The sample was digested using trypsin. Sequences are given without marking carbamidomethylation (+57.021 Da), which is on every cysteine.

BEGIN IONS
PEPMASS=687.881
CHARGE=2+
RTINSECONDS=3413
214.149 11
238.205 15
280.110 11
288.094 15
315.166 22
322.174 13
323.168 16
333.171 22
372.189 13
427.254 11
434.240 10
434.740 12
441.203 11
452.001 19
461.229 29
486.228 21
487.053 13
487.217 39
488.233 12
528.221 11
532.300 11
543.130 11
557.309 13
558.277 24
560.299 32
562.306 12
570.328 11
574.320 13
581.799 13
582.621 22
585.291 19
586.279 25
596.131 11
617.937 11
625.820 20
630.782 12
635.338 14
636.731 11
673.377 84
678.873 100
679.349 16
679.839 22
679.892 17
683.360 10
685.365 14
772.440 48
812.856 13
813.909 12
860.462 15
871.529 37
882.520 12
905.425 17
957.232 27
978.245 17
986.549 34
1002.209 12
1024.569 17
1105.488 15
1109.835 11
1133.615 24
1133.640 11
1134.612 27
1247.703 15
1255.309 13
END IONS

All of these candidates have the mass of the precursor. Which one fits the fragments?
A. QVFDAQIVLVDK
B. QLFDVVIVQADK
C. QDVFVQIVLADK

The answer is B, QLFDVVIVQADK. The b and y ions that match come to 1 for A, 7 for B and 1 for C.

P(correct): 99%
Ion assignments: 678.873 [parent-H2O²⁺], 673.377 [y6], 772.440 [y7], 487.217 [b4-NH3], 871.529 [y8], 986.549 [y9], 560.299 [y5], 461.229 [y4], 1134.612 [y10 13C], 586.279 [b5-NH3], 1133.615 [y10], 315.166 [y3-H2O], 333.171 [y3], 486.228 [b4-H2O], 585.291 [b5-H2O], 1024.569 [b9-H2O], 685.365 [b6-NH3], 372.189 [b3-NH3], 427.254 [y8-H2O²⁺], 214.149 [a2]